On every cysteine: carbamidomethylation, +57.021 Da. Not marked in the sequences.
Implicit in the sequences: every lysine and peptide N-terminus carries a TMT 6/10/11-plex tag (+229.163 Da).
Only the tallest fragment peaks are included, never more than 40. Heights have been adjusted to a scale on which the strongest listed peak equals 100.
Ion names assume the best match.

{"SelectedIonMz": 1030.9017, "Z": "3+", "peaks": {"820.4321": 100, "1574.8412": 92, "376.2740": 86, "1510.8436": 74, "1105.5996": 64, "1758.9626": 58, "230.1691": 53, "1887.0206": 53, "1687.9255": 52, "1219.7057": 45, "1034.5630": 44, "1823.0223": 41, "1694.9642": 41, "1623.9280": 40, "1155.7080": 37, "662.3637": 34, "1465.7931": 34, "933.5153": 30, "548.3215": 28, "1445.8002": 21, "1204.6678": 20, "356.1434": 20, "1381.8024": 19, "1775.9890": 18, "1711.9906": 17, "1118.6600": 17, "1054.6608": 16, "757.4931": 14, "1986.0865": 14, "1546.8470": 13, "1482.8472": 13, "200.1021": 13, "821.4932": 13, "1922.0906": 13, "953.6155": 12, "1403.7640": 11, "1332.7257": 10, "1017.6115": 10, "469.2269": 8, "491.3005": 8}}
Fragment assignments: 376.2740 [y1], 491.3005 [y2], 548.3215 [y3], 662.3637 [y4], 820.4321 [y6], 933.5153 [y7], 1034.5630 [y8], 1105.5996 [y9], 1204.6678 [y10], 1332.7257 [y11], 1403.7640 [y12], 821.4932 [b3], 1017.6115 [b5], 1118.6600 [b6], 1219.7057 [b7], 1445.8002 [b9], 1574.8412 [b10], 1687.9255 [b11], 1758.9626 [b12], 1887.0206 [b13], 1986.0865 [b14], 757.4931 [b3-CH4SO], 953.6155 [b5-CH4SO], 1054.6608 [b6-CH4SO], 1155.7080 [b7-CH4SO], 1381.8024 [b9-CH4SO], 1510.8436 [b10-CH4SO], 1623.9280 [b11-CH4SO], 1694.9642 [b12-CH4SO], 1823.0223 [b13-CH4SO], 1922.0906 [b14-CH4SO], 1546.8470 [a10], 200.1021 [internal AQ], 356.1434 [internal PEE], 469.2269 [internal PEEI], 230.1691 [tag ion]
Match: M[+15.9949]SKPVTTPEEIAQVATISANGDK
Certainty: 99%
Mods: oxidation on M1; Calculated mass: 3089.6887 Da; Mass error: -1.8 ppm; Intensity explained: 94%; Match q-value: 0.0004; Protein: Heat shock protein 60 (NEMVEDRAFT_v1g178049, A7RHS7); Neutral mass: 3089.683 Da; Stretches of unproven order: M1-K3, P4-V5, P8-E9, S18-A19

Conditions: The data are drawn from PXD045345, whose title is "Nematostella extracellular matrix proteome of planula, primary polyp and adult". The sample derives from Nematostella vectensis. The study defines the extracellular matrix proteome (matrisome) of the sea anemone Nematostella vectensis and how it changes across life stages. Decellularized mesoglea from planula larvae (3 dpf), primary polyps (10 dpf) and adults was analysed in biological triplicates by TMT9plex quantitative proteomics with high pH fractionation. The sample: material: decellularized mesoglea (extracellular matrix). Digested with trypsin. Instrument = Q Exactive.